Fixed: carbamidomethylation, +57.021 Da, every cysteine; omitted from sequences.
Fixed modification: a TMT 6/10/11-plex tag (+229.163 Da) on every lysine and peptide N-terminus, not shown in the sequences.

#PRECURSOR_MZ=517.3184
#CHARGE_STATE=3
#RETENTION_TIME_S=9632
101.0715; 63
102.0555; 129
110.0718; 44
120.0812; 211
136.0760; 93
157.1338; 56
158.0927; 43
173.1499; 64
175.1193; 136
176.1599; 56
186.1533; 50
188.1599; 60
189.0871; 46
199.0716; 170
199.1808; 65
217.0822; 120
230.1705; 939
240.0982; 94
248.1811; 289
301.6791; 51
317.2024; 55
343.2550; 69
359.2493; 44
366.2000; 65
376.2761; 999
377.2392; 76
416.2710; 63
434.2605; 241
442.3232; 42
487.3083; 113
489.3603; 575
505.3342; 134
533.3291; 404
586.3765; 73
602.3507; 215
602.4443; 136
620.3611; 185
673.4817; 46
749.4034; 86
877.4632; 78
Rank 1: FGVSEQALIK (0.99)
Mods: only the fixed ones | Molecular formula: C66[13C]8H122N14[15N]2O19 | Precursor mass error: +3.4 ppm | Bond coverage: 9 of 9 | Taxon: Emiliania huxleyi | Neutral mass: 1548.933 Da | Order taken from the database: none
Identified fragments:
y1+ 376.2761
y2+ 489.3603
y3+ 602.4443
y4+ 673.4817
b1+ 377.2392
b2+ 434.2605
b3+ 533.3291
b4+ 620.3611
b5+ 749.4034
b6+ 877.4632
y1-NH3+ 359.2493
b4-H2O+ 602.3507
a3+ 505.3342
internal SE-CO 189.0871
internal SE-H2O 199.0716
internal SE 217.0822
Imm-Q 101.0715
Imm-E 102.0555
Imm-F 120.0812
intact tag 230.1705

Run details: The sample derives from Emiliania huxleyi. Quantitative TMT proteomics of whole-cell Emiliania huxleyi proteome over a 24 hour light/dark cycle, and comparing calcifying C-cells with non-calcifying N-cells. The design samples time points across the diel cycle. The proteins had been digested by trypsin. Peptides were fragmented with HCD and the spectra were recorded on Q Exactive HF.